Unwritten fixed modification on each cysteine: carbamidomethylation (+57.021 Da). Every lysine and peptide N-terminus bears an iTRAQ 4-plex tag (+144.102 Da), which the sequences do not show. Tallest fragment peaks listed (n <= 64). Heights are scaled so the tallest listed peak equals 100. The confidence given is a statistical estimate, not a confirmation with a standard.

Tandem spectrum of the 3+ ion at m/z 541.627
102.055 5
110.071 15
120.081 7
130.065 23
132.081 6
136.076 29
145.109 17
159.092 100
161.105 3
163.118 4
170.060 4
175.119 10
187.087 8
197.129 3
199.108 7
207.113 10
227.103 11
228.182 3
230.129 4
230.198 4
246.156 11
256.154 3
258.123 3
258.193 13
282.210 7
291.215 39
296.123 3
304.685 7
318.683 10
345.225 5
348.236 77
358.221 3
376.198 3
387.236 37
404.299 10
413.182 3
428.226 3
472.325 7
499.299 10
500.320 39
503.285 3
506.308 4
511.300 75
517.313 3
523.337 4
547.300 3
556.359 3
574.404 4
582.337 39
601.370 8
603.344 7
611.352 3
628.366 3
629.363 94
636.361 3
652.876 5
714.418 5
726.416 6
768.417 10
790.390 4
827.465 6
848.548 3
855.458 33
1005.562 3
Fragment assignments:
y1 291.215
y2 348.236
y3 511.300
y3^2 256.154
y4 582.337
y5 768.417
b1 258.193
b2 387.236
b3 500.320
b4 629.363
b5 726.416
b6 855.458
y5-17^2 376.198
b4-18 611.352
a1 230.198
a3 472.325
a4 601.370
a6 827.465
internal EP-28 199.108
internal EP 227.103
internal WA-28 230.129
internal WA 258.123
internal PEW 413.182
Imm-E 102.055
Imm-Y 136.076
Imm-W 159.092
whole tag 145.109
Likeliest peptide: LEIEPEWAYGK (confident, 99%)
Mods: only the fixed ones; Molecular formula: C71[13C]6H115N15[15N]2O21; Calculated mass: 1621.8595 Da; Matched intensity: 75%; Bond coverage: 10 of 10; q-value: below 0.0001; Measured neutral mass: 1621.859 Da

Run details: Taxon: Mus musculus. Proteins were subjected to digestion with trypsin. Instrument | Q Exactive.